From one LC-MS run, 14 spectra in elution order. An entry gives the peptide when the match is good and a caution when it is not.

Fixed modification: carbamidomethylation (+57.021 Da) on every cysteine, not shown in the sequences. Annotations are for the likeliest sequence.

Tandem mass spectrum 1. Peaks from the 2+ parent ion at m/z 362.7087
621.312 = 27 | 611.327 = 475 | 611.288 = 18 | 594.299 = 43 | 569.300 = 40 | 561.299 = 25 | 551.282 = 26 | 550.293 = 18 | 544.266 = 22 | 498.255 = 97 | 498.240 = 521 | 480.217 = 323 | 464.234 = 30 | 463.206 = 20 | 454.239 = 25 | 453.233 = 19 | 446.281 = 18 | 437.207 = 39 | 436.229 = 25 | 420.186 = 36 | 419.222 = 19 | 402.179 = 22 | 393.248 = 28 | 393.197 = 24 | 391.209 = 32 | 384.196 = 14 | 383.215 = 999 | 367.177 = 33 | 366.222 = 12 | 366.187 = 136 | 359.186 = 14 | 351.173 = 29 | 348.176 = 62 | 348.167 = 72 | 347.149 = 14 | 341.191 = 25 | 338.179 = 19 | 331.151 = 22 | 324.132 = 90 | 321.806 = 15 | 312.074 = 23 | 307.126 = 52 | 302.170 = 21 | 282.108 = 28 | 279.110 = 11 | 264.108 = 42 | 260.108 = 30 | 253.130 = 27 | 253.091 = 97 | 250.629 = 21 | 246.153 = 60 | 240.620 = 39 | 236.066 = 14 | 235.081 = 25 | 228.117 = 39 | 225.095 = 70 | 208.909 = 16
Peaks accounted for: -
ID: no confident match
Observed mass: 723.403 Da

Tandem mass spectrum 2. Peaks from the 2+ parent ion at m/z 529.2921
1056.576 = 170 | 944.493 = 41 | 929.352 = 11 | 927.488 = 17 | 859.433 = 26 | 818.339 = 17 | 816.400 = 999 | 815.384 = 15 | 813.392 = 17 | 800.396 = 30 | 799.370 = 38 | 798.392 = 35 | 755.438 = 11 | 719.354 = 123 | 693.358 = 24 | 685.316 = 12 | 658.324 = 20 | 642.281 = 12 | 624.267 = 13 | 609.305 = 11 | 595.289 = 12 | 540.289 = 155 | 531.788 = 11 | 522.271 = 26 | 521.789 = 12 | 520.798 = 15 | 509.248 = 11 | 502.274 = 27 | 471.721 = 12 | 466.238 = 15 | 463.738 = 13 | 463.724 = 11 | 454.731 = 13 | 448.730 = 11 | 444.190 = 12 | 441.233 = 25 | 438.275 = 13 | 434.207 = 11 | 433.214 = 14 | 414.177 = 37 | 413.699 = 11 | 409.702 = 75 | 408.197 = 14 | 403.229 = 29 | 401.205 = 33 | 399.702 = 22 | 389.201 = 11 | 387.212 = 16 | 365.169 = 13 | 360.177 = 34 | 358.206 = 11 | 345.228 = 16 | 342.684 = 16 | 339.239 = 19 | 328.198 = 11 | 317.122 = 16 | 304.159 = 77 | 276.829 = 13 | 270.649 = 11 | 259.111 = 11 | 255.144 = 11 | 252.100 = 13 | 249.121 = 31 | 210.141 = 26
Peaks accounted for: -
ID: unidentified
Observed mass: 1056.570 Da

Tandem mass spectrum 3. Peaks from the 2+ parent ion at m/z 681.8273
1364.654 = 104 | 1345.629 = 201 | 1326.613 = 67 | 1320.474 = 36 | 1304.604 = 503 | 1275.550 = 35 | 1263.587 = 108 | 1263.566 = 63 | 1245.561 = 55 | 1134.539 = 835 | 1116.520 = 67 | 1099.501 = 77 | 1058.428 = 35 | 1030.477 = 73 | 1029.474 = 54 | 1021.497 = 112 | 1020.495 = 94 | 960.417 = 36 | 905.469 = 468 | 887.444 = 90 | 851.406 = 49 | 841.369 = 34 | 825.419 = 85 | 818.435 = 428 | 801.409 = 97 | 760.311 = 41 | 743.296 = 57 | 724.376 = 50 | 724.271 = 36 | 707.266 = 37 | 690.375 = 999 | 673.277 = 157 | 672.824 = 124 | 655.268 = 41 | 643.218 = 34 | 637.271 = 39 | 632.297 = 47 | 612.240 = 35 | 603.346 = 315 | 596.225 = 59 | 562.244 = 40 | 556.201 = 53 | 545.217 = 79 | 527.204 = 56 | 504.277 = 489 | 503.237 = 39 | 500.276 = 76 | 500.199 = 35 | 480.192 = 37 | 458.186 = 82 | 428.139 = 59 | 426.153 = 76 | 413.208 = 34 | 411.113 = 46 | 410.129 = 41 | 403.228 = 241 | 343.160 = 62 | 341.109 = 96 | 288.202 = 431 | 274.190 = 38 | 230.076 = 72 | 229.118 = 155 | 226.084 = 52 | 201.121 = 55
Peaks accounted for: -
ID: no peptide assigned
Observed mass: 1361.640 Da

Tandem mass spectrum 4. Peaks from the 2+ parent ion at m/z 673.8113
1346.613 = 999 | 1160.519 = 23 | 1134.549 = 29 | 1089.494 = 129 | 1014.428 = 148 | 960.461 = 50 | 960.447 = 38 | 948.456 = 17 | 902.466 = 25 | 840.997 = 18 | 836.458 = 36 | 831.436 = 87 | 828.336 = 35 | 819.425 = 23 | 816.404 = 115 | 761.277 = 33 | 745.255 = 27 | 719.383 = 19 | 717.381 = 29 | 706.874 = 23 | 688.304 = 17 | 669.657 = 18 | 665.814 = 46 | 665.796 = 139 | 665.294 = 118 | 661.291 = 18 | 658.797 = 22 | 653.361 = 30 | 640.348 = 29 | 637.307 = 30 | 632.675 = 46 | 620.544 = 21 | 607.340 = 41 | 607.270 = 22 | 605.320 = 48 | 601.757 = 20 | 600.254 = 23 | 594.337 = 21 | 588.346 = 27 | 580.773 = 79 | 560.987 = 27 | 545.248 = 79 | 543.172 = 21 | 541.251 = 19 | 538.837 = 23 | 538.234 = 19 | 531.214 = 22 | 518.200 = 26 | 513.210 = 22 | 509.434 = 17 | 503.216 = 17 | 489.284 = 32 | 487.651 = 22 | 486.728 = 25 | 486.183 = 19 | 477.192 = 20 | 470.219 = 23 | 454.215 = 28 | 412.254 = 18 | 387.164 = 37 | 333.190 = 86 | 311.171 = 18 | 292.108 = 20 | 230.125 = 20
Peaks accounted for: -
ID: no confident match
Observed mass: 1345.608 Da

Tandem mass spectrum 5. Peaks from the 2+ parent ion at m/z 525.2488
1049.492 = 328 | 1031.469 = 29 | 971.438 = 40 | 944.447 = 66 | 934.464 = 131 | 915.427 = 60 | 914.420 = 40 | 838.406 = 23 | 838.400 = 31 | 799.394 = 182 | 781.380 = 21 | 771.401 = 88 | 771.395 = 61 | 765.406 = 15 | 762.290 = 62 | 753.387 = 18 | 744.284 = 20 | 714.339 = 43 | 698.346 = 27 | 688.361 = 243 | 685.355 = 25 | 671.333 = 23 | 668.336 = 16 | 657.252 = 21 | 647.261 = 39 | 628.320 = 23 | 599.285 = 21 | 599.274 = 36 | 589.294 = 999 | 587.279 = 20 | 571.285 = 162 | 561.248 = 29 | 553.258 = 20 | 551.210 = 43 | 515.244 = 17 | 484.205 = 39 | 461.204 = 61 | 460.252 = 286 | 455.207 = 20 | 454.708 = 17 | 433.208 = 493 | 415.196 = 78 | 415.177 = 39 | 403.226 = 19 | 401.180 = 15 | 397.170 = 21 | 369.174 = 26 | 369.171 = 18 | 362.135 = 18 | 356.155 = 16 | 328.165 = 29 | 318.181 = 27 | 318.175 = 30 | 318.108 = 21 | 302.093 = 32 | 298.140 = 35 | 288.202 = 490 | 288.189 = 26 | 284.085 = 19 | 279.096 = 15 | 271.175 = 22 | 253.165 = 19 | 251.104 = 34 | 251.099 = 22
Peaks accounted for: -
ID: none found
Observed mass: 1048.483 Da

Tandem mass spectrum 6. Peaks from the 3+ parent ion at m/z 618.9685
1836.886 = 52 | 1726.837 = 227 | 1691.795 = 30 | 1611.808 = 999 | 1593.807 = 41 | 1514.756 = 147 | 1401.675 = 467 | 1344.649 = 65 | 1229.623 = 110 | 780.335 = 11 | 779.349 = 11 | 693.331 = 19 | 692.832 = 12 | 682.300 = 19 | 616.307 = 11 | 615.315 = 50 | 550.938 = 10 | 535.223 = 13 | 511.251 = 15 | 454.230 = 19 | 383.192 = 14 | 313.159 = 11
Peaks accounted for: -
ID: not identified
Observed mass: 1853.884 Da

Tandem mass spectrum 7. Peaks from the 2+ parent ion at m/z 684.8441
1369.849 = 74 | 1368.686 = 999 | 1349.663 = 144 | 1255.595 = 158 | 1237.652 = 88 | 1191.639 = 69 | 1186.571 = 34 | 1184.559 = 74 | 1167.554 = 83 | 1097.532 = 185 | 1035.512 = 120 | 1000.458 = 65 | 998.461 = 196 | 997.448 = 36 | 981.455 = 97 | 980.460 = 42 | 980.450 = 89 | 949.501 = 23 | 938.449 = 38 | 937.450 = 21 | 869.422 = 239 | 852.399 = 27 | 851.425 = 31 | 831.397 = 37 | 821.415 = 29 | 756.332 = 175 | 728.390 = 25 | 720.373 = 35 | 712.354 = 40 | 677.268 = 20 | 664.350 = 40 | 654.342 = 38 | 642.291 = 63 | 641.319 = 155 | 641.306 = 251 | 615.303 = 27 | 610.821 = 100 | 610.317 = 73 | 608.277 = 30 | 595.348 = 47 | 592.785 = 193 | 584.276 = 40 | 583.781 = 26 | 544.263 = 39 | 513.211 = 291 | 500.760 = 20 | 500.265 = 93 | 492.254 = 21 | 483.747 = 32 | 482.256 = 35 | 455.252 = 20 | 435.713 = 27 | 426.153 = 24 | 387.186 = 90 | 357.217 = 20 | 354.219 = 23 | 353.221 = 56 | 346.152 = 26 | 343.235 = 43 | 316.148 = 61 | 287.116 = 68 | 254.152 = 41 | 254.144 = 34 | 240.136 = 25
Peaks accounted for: -
ID: unidentified
Observed mass: 1367.674 Da

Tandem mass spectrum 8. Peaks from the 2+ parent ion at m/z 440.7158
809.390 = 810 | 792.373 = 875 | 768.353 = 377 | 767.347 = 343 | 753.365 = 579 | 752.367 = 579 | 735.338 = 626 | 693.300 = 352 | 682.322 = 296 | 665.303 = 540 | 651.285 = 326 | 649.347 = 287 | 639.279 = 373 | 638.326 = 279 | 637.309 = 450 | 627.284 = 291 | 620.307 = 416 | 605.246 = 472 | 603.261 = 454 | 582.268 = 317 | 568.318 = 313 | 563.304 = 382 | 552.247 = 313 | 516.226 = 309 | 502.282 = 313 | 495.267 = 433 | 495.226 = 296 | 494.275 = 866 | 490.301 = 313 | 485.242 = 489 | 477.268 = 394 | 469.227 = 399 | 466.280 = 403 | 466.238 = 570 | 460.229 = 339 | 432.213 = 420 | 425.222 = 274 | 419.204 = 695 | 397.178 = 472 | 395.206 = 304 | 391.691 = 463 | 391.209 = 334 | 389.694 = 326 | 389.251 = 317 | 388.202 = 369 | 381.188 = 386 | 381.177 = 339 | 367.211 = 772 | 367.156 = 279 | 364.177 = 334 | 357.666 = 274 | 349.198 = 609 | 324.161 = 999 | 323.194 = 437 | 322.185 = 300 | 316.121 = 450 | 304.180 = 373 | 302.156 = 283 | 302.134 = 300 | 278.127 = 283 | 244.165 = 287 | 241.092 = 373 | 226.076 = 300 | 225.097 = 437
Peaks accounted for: -
ID: unassigned
Observed mass: 879.417 Da

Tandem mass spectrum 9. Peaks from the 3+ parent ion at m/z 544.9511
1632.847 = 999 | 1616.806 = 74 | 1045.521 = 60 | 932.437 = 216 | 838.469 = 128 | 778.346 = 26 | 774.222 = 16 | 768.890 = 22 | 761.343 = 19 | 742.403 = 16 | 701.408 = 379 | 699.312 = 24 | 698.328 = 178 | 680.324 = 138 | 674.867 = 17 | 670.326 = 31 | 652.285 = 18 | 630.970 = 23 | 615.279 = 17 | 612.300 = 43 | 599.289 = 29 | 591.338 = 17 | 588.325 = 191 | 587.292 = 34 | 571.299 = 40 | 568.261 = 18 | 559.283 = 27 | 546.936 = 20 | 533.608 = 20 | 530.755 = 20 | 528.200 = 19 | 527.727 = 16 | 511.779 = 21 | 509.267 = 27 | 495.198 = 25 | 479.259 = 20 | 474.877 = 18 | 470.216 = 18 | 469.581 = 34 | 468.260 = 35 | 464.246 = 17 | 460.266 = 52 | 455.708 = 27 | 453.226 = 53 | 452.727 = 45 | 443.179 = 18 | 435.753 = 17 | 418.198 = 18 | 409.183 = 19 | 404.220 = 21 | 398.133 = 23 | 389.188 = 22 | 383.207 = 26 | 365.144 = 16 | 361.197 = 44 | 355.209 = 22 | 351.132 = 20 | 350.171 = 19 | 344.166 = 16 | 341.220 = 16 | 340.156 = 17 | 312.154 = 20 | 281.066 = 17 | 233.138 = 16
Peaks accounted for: -
ID: unidentified
Observed mass: 1631.831 Da

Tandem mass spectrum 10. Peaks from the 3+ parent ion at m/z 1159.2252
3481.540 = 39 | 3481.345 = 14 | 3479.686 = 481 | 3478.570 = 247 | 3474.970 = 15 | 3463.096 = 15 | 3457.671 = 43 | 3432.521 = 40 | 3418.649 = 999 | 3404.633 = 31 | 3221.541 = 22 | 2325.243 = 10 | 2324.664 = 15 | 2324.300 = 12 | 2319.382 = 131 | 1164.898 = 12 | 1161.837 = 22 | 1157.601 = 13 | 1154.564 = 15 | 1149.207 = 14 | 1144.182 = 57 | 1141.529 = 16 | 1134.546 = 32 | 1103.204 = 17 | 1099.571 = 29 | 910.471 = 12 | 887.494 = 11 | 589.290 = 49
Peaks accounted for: -
ID: none found
Observed mass: 3474.654 Da

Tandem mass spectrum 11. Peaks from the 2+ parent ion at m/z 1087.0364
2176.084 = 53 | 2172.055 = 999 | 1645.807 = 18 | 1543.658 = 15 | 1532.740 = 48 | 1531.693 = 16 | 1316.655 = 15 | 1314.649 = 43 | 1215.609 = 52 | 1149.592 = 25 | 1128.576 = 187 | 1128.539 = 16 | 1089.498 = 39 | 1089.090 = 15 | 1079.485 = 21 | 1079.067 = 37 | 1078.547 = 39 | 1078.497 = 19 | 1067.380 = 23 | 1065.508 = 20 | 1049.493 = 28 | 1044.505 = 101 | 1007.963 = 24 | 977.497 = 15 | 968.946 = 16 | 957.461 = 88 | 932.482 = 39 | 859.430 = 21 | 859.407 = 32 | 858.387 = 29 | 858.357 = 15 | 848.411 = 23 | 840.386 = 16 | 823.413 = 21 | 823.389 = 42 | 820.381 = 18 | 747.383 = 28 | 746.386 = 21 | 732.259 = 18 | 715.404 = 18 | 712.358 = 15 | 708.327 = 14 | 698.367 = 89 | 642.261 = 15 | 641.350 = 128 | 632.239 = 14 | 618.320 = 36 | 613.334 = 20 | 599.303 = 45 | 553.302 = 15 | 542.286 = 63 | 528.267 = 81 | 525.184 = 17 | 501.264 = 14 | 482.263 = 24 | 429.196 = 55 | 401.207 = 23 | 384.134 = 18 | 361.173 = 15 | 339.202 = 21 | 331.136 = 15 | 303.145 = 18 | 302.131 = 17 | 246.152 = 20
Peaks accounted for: -
ID: none found
Observed mass: 2172.058 Da
Part of the spectrum fits: VDDVVLGCVSPVGEQGSDIAR [z=2] - 429.20 [b4+], 528.27 [b5+], 618.32 [y6+], 641.35 [b6+], 1044.51 [b10+]

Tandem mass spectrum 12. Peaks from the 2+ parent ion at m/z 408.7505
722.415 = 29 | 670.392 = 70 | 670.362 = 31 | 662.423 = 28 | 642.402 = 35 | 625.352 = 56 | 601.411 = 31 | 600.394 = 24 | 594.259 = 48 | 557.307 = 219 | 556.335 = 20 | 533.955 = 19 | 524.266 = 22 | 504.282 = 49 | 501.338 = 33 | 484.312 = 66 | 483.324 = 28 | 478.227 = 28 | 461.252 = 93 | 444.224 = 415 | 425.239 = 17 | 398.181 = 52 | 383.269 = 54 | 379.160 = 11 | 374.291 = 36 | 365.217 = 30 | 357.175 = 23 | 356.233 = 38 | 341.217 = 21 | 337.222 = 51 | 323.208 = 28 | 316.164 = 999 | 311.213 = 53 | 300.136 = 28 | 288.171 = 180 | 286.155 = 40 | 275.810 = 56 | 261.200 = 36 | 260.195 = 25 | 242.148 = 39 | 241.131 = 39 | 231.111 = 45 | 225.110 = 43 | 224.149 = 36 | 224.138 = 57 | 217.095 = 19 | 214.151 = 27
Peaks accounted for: -
ID: no peptide assigned
Observed mass: 815.486 Da

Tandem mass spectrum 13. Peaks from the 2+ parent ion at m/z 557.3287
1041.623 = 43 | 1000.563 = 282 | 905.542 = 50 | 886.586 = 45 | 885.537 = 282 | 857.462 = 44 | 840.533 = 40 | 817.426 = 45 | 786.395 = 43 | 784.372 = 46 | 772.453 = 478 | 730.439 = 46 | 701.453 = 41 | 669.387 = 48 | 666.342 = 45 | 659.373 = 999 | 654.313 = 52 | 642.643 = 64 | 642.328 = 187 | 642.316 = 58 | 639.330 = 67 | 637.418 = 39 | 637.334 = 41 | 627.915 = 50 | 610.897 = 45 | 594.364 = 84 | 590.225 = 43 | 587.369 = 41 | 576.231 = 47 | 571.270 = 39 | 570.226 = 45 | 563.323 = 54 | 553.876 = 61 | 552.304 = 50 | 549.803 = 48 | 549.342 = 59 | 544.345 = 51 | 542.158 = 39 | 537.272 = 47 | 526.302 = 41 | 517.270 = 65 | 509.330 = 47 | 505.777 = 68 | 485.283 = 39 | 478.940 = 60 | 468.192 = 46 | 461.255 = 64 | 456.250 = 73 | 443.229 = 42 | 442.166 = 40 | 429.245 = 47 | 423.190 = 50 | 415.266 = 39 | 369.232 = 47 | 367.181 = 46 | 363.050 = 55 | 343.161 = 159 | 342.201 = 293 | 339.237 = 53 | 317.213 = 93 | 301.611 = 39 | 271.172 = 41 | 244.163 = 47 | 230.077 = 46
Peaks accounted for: -
ID: no peptide assigned
Observed mass: 1112.643 Da

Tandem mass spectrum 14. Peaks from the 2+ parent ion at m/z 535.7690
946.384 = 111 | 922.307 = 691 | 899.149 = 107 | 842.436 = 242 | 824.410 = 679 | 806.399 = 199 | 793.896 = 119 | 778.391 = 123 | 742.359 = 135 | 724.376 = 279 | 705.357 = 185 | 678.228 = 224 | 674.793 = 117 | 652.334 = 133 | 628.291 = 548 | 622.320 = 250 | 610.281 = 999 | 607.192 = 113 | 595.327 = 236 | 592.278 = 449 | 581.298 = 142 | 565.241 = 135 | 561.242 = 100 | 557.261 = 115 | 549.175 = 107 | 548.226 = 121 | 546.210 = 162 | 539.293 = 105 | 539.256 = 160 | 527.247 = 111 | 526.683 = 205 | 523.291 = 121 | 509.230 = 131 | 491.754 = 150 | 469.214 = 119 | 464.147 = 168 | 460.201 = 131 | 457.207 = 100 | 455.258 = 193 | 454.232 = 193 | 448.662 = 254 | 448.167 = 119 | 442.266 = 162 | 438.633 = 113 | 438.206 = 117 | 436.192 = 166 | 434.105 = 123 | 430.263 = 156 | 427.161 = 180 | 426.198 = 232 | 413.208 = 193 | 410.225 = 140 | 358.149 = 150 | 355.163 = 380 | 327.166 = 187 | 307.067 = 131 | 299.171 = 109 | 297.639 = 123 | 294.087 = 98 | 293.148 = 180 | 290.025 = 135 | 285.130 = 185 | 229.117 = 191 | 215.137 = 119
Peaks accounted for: -
ID: unassigned
Observed mass: 1069.523 Da

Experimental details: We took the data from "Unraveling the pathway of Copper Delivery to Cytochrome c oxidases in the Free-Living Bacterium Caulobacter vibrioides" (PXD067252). The biological source of the sample is Caulobacter vibrioides NA1000. Experimental condition: strain: NA1000; material: whole cells. The digestion used trypsin. The instrument was timsTOF Pro.